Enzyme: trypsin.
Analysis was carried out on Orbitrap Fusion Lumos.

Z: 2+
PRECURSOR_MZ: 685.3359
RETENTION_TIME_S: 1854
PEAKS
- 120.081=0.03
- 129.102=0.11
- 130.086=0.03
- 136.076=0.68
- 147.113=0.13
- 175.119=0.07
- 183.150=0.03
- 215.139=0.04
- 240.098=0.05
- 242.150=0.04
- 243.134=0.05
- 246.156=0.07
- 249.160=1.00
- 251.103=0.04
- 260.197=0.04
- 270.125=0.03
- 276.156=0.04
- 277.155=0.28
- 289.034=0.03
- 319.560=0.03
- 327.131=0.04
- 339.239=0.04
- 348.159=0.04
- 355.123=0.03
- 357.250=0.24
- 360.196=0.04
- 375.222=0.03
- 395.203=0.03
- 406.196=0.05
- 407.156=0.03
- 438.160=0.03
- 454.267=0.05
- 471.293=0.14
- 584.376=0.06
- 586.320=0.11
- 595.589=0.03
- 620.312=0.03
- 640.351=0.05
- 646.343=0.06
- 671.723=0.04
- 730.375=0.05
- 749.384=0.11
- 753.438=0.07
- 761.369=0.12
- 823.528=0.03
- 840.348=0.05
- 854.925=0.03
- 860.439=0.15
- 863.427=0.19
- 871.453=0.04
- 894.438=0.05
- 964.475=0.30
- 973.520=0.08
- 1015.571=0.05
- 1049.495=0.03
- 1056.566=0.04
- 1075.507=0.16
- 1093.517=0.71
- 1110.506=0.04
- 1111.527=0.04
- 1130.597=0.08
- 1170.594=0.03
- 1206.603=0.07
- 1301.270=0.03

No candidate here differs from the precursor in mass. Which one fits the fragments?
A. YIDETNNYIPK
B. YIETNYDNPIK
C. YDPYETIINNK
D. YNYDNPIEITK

The answer is B, YIETNYDNPIK. Matched b and y ions by option: 5 for A, 12 for B, 2 for C and 2 for D.

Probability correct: 0.99
Marked peaks:
ion	m/z
y1	147.113
y2	260.197
y3	357.250
y4	471.293
y5	586.320
y6	749.384
y7	863.427
y8	964.475
y9	1093.517
y10	1206.603
b2	277.155
b3	406.196
y1-18	129.102
y1-17	130.086
y3-18	339.239
y4-17	454.267
y9-18	1075.507
a2	249.160
internal-IE-28	215.139
internal-IE	243.134
internal-DNP	327.131
immonium Y	136.076